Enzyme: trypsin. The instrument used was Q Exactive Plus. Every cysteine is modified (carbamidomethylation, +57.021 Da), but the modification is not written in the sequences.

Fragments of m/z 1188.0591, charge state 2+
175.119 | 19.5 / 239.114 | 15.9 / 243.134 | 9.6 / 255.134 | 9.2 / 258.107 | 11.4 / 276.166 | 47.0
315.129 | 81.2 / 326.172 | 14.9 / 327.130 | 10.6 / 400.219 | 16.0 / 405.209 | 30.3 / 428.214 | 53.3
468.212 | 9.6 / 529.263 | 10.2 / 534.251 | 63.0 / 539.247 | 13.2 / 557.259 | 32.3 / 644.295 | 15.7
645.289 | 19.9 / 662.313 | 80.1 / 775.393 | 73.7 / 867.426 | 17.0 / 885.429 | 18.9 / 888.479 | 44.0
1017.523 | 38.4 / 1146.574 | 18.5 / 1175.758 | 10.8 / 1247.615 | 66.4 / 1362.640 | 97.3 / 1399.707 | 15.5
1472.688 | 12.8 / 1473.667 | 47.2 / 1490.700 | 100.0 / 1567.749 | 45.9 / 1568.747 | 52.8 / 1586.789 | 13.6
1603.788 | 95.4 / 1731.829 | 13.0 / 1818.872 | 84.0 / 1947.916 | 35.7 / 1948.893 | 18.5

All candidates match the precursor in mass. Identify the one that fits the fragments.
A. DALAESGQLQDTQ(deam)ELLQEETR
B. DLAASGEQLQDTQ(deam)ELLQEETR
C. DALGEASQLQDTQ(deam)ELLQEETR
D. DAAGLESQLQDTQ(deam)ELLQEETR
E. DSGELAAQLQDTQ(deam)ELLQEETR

D (DAAGLESQLQDTQ(deam)ELLQEETR).

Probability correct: 99%
Annotated peaks: {"y1": 175.119, "int LE": 243.134, "b3": 258.107, "y2": 276.166, "b4": 315.129, "a5": 400.219, "y3": 405.209, "b5": 428.214, "a6": 529.263, "y4": 534.251, "b6-H2O": 539.247, "b6": 557.259, "b7": 644.295, "y5-NH3": 645.289, "y5": 662.313, "y6": 775.393, "b9-H2O": 867.426, "b9": 885.429, "y7": 888.479, "y8": 1017.523, "y9": 1146.574, "y10": 1247.615, "y11": 1362.640, "y12-H2O": 1472.688, "y12-NH3": 1473.667, "y12": 1490.700, "y13": 1603.788, "y14": 1731.829, "y15": 1818.872, "y16": 1947.916}